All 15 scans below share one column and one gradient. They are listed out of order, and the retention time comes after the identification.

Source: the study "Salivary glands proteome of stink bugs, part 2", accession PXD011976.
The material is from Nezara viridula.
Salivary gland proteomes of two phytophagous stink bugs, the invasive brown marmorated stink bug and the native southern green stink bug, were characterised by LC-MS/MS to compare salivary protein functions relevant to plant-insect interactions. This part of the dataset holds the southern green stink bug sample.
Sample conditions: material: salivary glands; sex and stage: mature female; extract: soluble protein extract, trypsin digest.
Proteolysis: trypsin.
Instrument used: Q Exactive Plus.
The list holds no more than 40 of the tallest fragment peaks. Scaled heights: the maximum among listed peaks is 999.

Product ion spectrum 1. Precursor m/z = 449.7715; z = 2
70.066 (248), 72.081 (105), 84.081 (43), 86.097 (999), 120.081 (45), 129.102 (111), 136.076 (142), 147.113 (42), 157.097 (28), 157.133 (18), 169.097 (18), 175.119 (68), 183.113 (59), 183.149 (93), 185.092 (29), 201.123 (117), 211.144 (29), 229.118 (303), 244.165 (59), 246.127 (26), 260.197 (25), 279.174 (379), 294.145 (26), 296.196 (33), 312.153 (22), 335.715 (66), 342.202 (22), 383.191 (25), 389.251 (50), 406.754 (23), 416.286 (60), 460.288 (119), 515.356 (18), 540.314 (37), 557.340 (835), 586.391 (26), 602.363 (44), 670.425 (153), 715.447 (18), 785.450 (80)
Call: LDLPATIR, very strong
Assigned peaks:
70.066 248 immonium P
72.081 105 unknown
84.081 43 unknown
86.097 999 immonium L/I
120.081 45 unknown
129.102 111 unknown
136.076 142 unknown
147.113 42 unknown
157.097 28 unknown
157.133 18 unknown
169.097 18 internal PA
175.119 68 y1
183.113 59 unknown
183.149 93 internal LP-CO
185.092 29 unknown
201.123 117 a2
211.144 29 internal LP
229.118 303 b2
244.165 59 unknown
246.127 26 unknown
260.197 25 unknown
279.174 379 y5++
294.145 26 unknown
296.196 33 unknown
312.153 22 unknown
335.715 66 y6++
342.202 22 b3
383.191 25 unknown
389.251 50 y3
406.754 23 unknown
416.286 60 unknown
460.288 119 y4
515.356 18 unknown
540.314 37 y5-NH3
557.340 835 y5
586.391 26 unknown
602.363 44 unknown
670.425 153 y6
715.447 18 unknown
785.450 80 y7
tR = 31.0 min

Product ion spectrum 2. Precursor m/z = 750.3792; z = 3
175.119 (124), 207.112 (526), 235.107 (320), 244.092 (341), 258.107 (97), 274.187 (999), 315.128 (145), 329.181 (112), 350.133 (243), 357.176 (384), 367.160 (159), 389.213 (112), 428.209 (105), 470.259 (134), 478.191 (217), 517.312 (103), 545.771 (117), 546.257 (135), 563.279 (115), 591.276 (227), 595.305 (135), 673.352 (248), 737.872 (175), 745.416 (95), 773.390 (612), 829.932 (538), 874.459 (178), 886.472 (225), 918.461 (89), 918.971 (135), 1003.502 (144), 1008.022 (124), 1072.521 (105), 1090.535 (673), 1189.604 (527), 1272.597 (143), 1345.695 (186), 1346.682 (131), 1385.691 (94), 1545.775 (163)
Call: YADQLIAEGVVSEEEVKDVR, very strong
Assigned peaks:
175.119 124 y1
207.112 526 a2
235.107 320 b2
244.092 341 internal DQ
258.107 97 internal AEG
274.187 999 y2
315.128 145 internal ADQ
329.181 112 unknown
350.133 243 b3
357.176 384 internal DQL
367.160 159 unknown
389.213 112 y3
428.209 105 unknown
470.259 134 internal DQLI
478.191 217 b4
517.312 103 y4
545.771 117 y9++
546.257 135 unknown
563.279 115 a5
591.276 227 b5
595.305 135 y10++
673.352 248 y12++
737.872 175 y13++
745.416 95 y6
773.390 612 y14++
829.932 538 y15++
874.459 178 y7
886.472 225 y16++
918.461 89 unknown
918.971 135 unknown
1003.502 144 y8
1008.022 124 y18++
1072.521 105 y9-H2O
1090.535 673 y9
1189.604 527 y10
1272.597 143 unknown
1345.695 186 y12
1346.682 131 unknown
1385.691 94 unknown
1545.775 163 y14
tR = 38.5 min

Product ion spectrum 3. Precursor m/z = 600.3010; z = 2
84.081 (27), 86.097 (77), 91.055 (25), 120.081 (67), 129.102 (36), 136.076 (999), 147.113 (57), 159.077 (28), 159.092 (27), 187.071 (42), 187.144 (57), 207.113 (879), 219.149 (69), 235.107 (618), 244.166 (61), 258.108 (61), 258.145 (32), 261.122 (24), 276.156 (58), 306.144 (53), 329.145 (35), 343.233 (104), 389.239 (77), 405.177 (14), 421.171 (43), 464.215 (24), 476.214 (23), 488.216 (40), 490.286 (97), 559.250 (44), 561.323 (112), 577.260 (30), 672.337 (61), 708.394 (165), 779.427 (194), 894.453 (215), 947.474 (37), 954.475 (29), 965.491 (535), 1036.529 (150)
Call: YAADAFATIEK, very strong
Assigned peaks:
84.081 27 immonium K-NH3
86.097 77 immonium L/I
91.055 25 unknown
120.081 67 immonium F
129.102 36 y1-H2O
136.076 999 immonium Y
147.113 57 y1
159.077 28 internal AD-CO
159.092 27 unknown
187.071 42 internal AD
187.144 57 unknown
207.113 879 a2
219.149 69 unknown
235.107 618 b2
244.166 61 unknown
258.108 61 internal AAD
258.145 32 y2-H2O
261.122 24 unknown
276.156 58 y2
306.144 53 b3
329.145 35 internal AADA
343.233 104 unknown
389.239 77 y3
405.177 14 internal ADAF
421.171 43 b4
464.215 24 unknown
476.214 23 unknown
488.216 40 unknown
490.286 97 y4
559.250 44 unknown
561.323 112 y5
577.260 30 unknown
672.337 61 unknown
708.394 165 y6
779.427 194 y7
894.453 215 y8
947.474 37 y9-H2O
954.475 29 unknown
965.491 535 y9
1036.529 150 y10
tR = 29.9 min

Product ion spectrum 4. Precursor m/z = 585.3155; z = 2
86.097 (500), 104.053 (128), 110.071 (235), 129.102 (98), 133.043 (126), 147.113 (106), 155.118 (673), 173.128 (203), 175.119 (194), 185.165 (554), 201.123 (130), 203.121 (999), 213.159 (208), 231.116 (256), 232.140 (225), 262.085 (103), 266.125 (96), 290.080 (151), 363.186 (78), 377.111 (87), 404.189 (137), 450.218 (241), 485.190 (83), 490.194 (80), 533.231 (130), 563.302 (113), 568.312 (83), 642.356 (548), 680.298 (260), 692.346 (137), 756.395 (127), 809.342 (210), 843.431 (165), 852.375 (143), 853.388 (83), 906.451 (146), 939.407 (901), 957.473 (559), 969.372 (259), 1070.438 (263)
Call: IVNSNPELQR, very strong
Assigned peaks:
86.097 500 immonium L/I
104.053 128 unknown
110.071 235 unknown
129.102 98 unknown
133.043 126 unknown
147.113 106 unknown
155.118 673 unknown
173.128 203 unknown
175.119 194 y1
185.165 554 a2
201.123 130 unknown
203.121 999 unknown
213.159 208 b2
231.116 256 unknown
232.140 225 unknown
262.085 103 unknown
266.125 96 unknown
290.080 151 unknown
363.186 78 unknown
377.111 87 unknown
404.189 137 unknown
450.218 241 unknown
485.190 83 unknown
490.194 80 unknown
533.231 130 unknown
563.302 113 unknown
568.312 83 unknown
642.356 548 y5
680.298 260 unknown
692.346 137 unknown
756.395 127 y6
809.342 210 unknown
843.431 165 y7
852.375 143 unknown
853.388 83 unknown
906.451 146 unknown
939.407 901 unknown
957.473 559 y8
969.372 259 unknown
1070.438 263 unknown
Probable co-eluting peptide: VMSC(+57.02)EISTDK [z=2] - y1 147.113, b2 231.116, y3 363.186, y4 450.218, y5 563.302, y6 692.346, y7 852.375, y8 939.407
tR = 16.5 min

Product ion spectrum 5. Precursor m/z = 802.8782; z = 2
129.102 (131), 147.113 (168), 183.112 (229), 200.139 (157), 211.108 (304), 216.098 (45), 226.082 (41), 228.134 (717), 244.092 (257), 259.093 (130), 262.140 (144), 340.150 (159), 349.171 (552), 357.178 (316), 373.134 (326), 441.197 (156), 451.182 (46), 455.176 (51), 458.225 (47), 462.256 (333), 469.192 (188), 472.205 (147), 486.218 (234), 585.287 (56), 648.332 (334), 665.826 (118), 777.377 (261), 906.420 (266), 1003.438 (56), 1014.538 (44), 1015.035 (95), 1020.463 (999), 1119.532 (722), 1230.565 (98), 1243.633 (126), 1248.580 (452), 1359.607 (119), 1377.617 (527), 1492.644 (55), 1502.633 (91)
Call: LNEEVNEEWLSDK, very strong
Assigned peaks:
129.102 131 y1-H2O
147.113 168 y1
183.112 229 unknown
200.139 157 a2
211.108 304 b2-NH3
216.098 45 internal NE-CO
226.082 41 internal NE-H2O
228.134 717 b2
244.092 257 internal NE
259.093 130 internal EE
262.140 144 y2
340.150 159 b3-NH3
349.171 552 y3
357.178 316 b3
373.134 326 internal NEE
441.197 156 unknown
451.182 46 unknown
455.176 51 unknown
458.225 47 a4
462.256 333 y4
469.192 188 b4-NH3
472.205 147 internal NEEV
486.218 234 b4
585.287 56 b5
648.332 334 y5
665.826 118 unknown
777.377 261 y6
906.420 266 y7
1003.438 56 y8-NH3
1014.538 44 unknown
1015.035 95 unknown
1020.463 999 y8
1119.532 722 y9
1230.565 98 y10-H2O
1243.633 126 unknown
1248.580 452 y10
1359.607 119 y11-H2O
1377.617 527 y11
1492.644 55 unknown
1502.633 91 unknown
tR = 32.5 min

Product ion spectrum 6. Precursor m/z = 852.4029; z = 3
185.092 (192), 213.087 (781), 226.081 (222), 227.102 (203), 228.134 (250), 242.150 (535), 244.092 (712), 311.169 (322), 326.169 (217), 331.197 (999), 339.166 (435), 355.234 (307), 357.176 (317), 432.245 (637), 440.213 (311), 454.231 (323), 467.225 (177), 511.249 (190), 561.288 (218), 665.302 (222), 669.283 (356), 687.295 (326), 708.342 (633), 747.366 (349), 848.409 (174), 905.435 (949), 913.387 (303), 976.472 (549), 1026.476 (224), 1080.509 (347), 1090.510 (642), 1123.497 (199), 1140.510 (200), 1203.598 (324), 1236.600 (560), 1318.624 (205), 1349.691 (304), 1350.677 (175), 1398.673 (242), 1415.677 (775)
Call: ENIQDSPELNPDLNAGTWETPSK, very strong
Assigned peaks:
185.092 192 internal SP
213.087 781 internal PD
226.081 222 b2-H2O
227.102 203 internal PE
228.134 250 internal NI
242.150 535 unknown
244.092 712 b2
311.169 322 unknown
326.169 217 internal PDL
331.197 999 y3
339.166 435 b3-H2O
355.234 307 unknown
357.176 317 b3
432.245 637 y4
440.213 311 internal LNPD
454.231 323 internal PELN
467.225 177 b4-H2O
511.249 190 internal PDLNA
561.288 218 y5
665.302 222 unknown
669.283 356 b6-H2O
687.295 326 b6
708.342 633 y13++
747.366 349 y6
848.409 174 y7
905.435 949 y8
913.387 303 b8
976.472 549 y9
1026.476 224 b9
1080.509 347 unknown
1090.510 642 y10
1123.497 199 b10-NH3
1140.510 200 b10
1203.598 324 y11
1236.600 560 unknown
1318.624 205 y12
1349.691 304 unknown
1350.677 175 unknown
1398.673 242 unknown
1415.677 775 y13
Probable co-eluting peptide: GALIIGVTNTVGSSVC(+57.02)R [z=2] - b3 242.150, b4 355.234, y6 665.302, y10 1080.509, y12 1236.600
tR = 37.8 min

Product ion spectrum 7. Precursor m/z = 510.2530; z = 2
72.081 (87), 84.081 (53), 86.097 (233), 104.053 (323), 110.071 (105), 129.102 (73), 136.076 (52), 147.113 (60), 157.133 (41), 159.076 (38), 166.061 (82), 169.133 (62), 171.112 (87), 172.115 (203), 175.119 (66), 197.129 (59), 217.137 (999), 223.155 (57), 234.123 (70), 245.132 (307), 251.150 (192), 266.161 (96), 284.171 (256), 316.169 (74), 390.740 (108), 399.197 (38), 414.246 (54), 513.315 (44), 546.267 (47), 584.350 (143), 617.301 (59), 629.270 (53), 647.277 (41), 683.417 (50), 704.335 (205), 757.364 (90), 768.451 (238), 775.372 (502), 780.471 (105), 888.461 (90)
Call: MLASAFDHK, very strong
Assigned peaks:
72.081 87 unknown
84.081 53 immonium K-NH3
86.097 233 immonium L/I
104.053 323 immonium M
110.071 105 immonium H
129.102 73 y1-H2O
136.076 52 unknown
147.113 60 y1
157.133 41 unknown
159.076 38 internal AS
166.061 82 unknown
169.133 62 unknown
171.112 87 unknown
172.115 203 unknown
175.119 66 unknown
197.129 59 unknown
217.137 999 a2
223.155 57 unknown
234.123 70 unknown
245.132 307 b2
251.150 192 unknown
266.161 96 y2-H2O
284.171 256 y2
316.169 74 b3
390.740 108 unknown
399.197 38 y3
414.246 54 unknown
513.315 44 unknown
546.267 47 y4
584.350 143 unknown
617.301 59 y5
629.270 53 unknown
647.277 41 unknown
683.417 50 unknown
704.335 205 y6
757.364 90 y7-H2O
768.451 238 unknown
775.372 502 y7
780.471 105 unknown
888.461 90 y8
tR = 20.3 min

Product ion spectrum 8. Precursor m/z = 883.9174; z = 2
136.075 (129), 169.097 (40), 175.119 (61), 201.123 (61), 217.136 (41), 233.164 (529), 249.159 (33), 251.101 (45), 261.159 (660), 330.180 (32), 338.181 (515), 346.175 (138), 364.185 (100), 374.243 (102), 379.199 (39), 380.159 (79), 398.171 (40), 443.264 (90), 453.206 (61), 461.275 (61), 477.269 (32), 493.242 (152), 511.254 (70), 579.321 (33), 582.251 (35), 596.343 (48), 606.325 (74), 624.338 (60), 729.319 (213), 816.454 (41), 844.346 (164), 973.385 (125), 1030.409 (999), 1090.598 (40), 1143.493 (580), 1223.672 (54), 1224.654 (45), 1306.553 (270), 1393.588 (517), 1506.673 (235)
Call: FLLSYLGEDFEDYR, very strong
Assigned peaks:
136.075 129 immonium Y
169.097 40 unknown
175.119 61 y1
201.123 61 internal LS
217.136 41 unknown
233.164 529 a2
249.159 33 unknown
251.101 45 internal SY
261.159 660 b2
330.180 32 unknown
338.181 515 y2
346.175 138 internal LSY-H2O
364.185 100 internal LSY
374.243 102 b3
379.199 39 unknown
380.159 79 unknown
398.171 40 unknown
443.264 90 b4-H2O
453.206 61 y3
461.275 61 b4
477.269 32 internal LLSY
493.242 152 unknown
511.254 70 unknown
579.321 33 unknown
582.251 35 y4
596.343 48 a5
606.325 74 b5-H2O
624.338 60 b5
729.319 213 y5
816.454 41 unknown
844.346 164 y6
973.385 125 y7
1030.409 999 y8
1090.598 40 unknown
1143.493 580 y9
1223.672 54 unknown
1224.654 45 unknown
1306.553 270 y10
1393.588 517 y11
1506.673 235 y12
tR = 55.5 min

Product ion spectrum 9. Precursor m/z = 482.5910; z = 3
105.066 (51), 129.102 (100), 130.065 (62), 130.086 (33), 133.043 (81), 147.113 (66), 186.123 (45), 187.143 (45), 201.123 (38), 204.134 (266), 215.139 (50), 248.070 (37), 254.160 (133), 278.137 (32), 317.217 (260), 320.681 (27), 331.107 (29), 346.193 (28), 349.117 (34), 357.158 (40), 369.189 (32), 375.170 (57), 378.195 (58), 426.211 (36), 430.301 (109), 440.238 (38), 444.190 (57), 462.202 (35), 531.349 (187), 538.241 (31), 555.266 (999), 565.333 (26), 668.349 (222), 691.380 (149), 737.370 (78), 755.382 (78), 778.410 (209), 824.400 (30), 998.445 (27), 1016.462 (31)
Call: RPWDISC(+57.02)TIIGK, very strong
Assigned peaks:
105.066 51 unknown
129.102 100 y1-H2O
130.065 62 unknown
130.086 33 y1-NH3
133.043 81 immonium C(cam)
147.113 66 y1
186.123 45 y2-H2O
187.143 45 internal TI-CO
201.123 38 internal IS
204.134 266 y2
215.139 50 internal TI
248.070 37 internal SC(+57.02)
254.160 133 b2
278.137 32 b4++
317.217 260 y3
320.681 27 unknown
331.107 29 internal SC(+57.02)T-H2O
346.193 28 y6++
349.117 34 internal SC(+57.02)T
357.158 40 internal C(+57.02)TI-H2O
369.189 32 b6-H2O++
375.170 57 internal C(+57.02)TI
378.195 58 b6++
426.211 36 unknown
430.301 109 y4
440.238 38 b3
444.190 57 unknown
462.202 35 internal ISC(+57.02)T
531.349 187 y5
538.241 31 b4-NH3
555.266 999 b4
565.333 26 unknown
668.349 222 b5
691.380 149 y6
737.370 78 b6-H2O
755.382 78 b6
778.410 209 y7
824.400 30 unknown
998.445 27 b8-H2O
1016.462 31 b8
tR = 36.0 min

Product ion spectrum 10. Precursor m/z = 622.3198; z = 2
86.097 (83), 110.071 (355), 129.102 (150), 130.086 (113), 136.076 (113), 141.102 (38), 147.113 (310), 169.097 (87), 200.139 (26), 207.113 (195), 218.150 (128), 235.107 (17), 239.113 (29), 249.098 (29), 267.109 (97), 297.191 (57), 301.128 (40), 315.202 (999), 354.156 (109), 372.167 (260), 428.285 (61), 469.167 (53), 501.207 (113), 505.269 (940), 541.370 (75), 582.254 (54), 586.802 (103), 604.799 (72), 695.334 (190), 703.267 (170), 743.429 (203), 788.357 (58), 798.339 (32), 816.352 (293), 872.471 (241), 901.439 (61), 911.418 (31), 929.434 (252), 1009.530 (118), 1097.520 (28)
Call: AYHESDLLPAK, very strong
Assigned peaks:
86.097 83 immonium L/I
110.071 355 immonium H
129.102 150 y1-H2O
130.086 113 y1-NH3
136.076 113 immonium Y
141.102 38 internal PA-CO
147.113 310 y1
169.097 87 internal PA
200.139 26 y2-H2O
207.113 195 a2
218.150 128 y2
235.107 17 b2
239.113 29 internal HE-CO
249.098 29 internal HE-H2O
267.109 97 internal HE
297.191 57 y3-H2O
301.128 40 internal YH
315.202 999 y3
354.156 109 b3-H2O
372.167 260 b3
428.285 61 y4
469.167 53 internal HESD
501.207 113 b4
505.269 940 y9++
541.370 75 y5
582.254 54 unknown
586.802 103 y10++
604.799 72 unknown
695.334 190 unknown
703.267 170 b6
743.429 203 y7
788.357 58 a7
798.339 32 b7-H2O
816.352 293 b7
872.471 241 y8
901.439 61 a8
911.418 31 b8-H2O
929.434 252 b8
1009.530 118 y9
1097.520 28 b10
tR = 21.4 min

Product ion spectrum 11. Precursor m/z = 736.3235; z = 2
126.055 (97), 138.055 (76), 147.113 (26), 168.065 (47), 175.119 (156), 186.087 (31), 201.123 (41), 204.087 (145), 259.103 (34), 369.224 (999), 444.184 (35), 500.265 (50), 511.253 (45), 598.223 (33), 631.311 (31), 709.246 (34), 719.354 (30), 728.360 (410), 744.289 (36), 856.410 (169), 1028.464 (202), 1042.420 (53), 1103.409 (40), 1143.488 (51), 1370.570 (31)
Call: SGGGGQGDQPMMPPR, very strong
Assigned peaks:
126.055 97 unknown
138.055 76 unknown
147.113 26 unknown
168.065 47 unknown
175.119 156 y1
186.087 31 internal GQ
201.123 41 unknown
204.087 145 unknown
259.103 34 b4
369.224 999 y3
444.184 35 b6
500.265 50 y4
511.253 45 unknown
598.223 33 b8-H2O
631.311 31 y5
709.246 34 unknown
719.354 30 unknown
728.360 410 y6
744.289 36 b9
856.410 169 y7
1028.464 202 y9
1042.420 53 unknown
1103.409 40 unknown
1143.488 51 unknown
1370.570 31 unknown
tR = 18.8 min

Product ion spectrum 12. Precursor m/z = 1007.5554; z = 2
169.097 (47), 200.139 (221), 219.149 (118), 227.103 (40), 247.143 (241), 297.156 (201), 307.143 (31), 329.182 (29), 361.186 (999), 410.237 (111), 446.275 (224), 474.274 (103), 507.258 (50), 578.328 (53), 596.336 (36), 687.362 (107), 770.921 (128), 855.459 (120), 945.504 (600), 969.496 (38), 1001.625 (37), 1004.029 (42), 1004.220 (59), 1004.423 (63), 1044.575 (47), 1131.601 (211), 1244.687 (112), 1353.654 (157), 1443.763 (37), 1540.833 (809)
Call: FVNIPAQISVPLLDSLC(+57.02)K, very strong
Assigned peaks:
169.097 47 internal PA
200.139 221 unknown
219.149 118 a2
227.103 40 unknown
247.143 241 b2
297.156 201 internal PAQ
307.143 31 y2
329.182 29 internal QIS
361.186 999 b3
410.237 111 internal IPAQ
446.275 224 a4
474.274 103 b4
507.258 50 y4
578.328 53 unknown
596.336 36 internal PAQISV
687.362 107 unknown
770.921 128 y14++
855.459 120 unknown
945.504 600 y8
969.496 38 unknown
1001.625 37 unknown
1004.029 42 unknown
1004.220 59 unknown
1004.423 63 unknown
1044.575 47 y9
1131.601 211 y10
1244.687 112 y11
1353.654 157 unknown
1443.763 37 unknown
1540.833 809 y14
tR = 60.7 min

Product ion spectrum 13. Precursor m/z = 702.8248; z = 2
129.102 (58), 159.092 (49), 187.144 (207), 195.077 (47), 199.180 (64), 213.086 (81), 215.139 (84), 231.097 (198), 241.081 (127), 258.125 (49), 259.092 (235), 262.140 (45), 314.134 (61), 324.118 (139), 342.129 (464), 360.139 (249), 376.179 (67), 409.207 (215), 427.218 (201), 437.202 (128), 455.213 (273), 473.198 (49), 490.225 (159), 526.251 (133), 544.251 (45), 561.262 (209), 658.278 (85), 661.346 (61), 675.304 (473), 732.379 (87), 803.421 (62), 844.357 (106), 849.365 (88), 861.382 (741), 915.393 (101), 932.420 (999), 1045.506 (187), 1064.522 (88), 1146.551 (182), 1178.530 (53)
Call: EETIAWNANNDK, very strong
Assigned peaks:
129.102 58 y1-H2O
159.092 49 immonium W
187.144 207 internal TI-CO
195.077 47 unknown
199.180 64 unknown
213.086 81 unknown
215.139 84 internal TI
231.097 198 a2
241.081 127 b2-H2O
258.125 49 internal AW
259.092 235 b2
262.140 45 y2
314.134 61 unknown
324.118 139 unknown
342.129 464 b3-H2O
360.139 249 b3
376.179 67 y3
409.207 215 unknown
427.218 201 unknown
437.202 128 unknown
455.213 273 b4-H2O
473.198 49 y4-NH3
490.225 159 y4
526.251 133 b5-H2O
544.251 45 unknown
561.262 209 y5
658.278 85 y6-NH3
661.346 61 unknown
675.304 473 y6
732.379 87 unknown
803.421 62 unknown
844.357 106 y7-NH3
849.365 88 unknown
861.382 741 y7
915.393 101 y8-NH3
932.420 999 y8
1045.506 187 y9
1064.522 88 unknown
1146.551 182 y10
1178.530 53 unknown
tR = 23.0 min

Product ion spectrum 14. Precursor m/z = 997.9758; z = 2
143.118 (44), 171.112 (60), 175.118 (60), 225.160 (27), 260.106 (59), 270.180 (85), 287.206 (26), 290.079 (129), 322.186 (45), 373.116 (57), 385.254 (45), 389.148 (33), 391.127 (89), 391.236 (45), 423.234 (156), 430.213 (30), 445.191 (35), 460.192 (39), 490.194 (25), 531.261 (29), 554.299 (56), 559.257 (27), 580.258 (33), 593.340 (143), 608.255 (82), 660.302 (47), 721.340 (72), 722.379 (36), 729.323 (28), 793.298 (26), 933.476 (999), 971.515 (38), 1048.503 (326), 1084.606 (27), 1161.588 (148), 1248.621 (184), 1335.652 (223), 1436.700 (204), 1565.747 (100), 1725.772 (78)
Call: GLVC(+57.02)ETSSLDPNEGITFR, very strong
Assigned peaks:
143.118 44 a2
171.112 60 b2
175.118 60 y1
225.160 27 unknown
260.106 59 internal VC(+57.02)
270.180 85 b3
287.206 26 unknown
290.079 129 internal C(+57.02)E
322.186 45 y2
373.116 57 internal C(+57.02)ET-H2O
385.254 45 unknown
389.148 33 internal VC(+57.02)E
391.127 89 internal C(+57.02)ET
391.236 45 unknown
423.234 156 y3
430.213 30 b4
445.191 35 unknown
460.192 39 unknown
490.194 25 internal VC(+57.02)ET
531.261 29 a5
554.299 56 unknown
559.257 27 b5
580.258 33 unknown
593.340 143 y5
608.255 82 unknown
660.302 47 b6
721.340 72 unknown
722.379 36 y6
729.323 28 b7-H2O
793.298 26 unknown
933.476 999 y8
971.515 38 unknown
1048.503 326 y9
1084.606 27 unknown
1161.588 148 y10
1248.621 184 y11
1335.652 223 y12
1436.700 204 y13
1565.747 100 y14
1725.772 78 y15
tR = 38.5 min

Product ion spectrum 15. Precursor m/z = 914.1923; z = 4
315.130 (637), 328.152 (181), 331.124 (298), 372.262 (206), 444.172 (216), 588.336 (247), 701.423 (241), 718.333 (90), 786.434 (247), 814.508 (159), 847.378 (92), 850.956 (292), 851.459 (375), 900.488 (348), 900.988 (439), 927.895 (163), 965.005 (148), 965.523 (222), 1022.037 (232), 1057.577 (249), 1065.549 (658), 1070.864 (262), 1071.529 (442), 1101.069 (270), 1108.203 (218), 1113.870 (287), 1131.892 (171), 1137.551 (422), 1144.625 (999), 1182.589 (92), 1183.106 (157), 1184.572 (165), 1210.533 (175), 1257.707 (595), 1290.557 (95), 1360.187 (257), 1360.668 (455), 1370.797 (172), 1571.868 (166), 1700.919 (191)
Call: NEAESFEKPEEYASNEVESNLISNEILSEKPK, very strong
Assigned peaks:
315.130 637 b3
328.152 181 unknown
331.124 298 internal SNE
372.262 206 y3
444.172 216 b4
588.336 247 y5
701.423 241 y6
718.333 90 unknown
786.434 247 y14++
814.508 159 y7
847.378 92 unknown
850.956 292 y15++
851.459 375 y15++ M+1
900.488 348 y16++
900.988 439 y16++ M+1
927.895 163 b16++
965.005 148 y17++
965.523 222 unknown
1022.037 232 y18++
1057.577 249 y9
1065.549 658 y19++
1070.864 262 y28+++
1071.529 442 unknown
1101.069 270 y20++
1108.203 218 unknown
1113.870 287 y29+++
1131.892 171 unknown
1137.551 422 b30+++
1144.625 999 y10
1182.589 92 y21++
1183.106 157 unknown
1184.572 165 unknown
1210.533 175 unknown
1257.707 595 y11
1290.557 95 b11
1360.187 257 y24++
1360.668 455 unknown
1370.797 172 y12
1571.868 166 y14
1700.919 191 y15
tR = 44.6 min